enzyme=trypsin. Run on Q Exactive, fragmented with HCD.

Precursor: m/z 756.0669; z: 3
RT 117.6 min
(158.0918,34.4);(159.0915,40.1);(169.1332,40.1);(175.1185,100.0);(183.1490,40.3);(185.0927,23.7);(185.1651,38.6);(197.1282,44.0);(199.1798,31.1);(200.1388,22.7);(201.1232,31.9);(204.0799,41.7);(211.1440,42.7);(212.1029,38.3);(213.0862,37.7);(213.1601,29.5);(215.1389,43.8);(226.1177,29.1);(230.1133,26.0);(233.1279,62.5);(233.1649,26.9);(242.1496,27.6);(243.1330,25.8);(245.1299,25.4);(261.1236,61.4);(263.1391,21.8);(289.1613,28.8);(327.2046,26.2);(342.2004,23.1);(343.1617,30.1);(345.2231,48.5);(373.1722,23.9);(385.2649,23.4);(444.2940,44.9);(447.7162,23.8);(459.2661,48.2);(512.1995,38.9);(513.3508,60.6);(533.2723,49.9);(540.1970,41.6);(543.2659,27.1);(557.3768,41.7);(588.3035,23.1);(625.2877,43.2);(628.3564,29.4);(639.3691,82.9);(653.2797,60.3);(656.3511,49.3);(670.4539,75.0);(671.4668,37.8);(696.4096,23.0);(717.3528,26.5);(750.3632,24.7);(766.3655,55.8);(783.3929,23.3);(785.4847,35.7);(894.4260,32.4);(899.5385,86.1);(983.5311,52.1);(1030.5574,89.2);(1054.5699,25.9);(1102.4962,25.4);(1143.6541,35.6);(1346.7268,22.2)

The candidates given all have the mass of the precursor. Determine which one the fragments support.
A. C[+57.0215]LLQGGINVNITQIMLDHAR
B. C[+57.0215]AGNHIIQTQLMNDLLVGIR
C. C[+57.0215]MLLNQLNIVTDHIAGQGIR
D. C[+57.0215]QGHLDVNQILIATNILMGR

B - C[+57.0215]AGNHIIQTQLMNDLLVGIR. b and y ion matches: 2 for A, 14 for B, 2 for C and 1 for D.

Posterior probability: 99%
Fragment matches: [(175.1185, "y1 +R"), (345.2231, "y3 +GI"), (444.2940, "y4 +V"), (557.3768, "y5 +L"), (670.4539, "y6 +L"), (785.4847, "y7 +D"), (899.5385, "y8 +N"), (1030.5574, "y9 +M"), (1143.6541, "y10 +L"), (540.1970, "b5"), (653.2797, "b6 +I"), (766.3655, "b7 +I"), (894.4260, "b8 +Q"), (447.7162, "b8++"), (158.0918, "y1-NH3"), (204.0799, "a2"), (512.1995, "a5"), (625.2877, "a6"), (342.2004, "internal DLL"), (343.1617, "internal NDL")]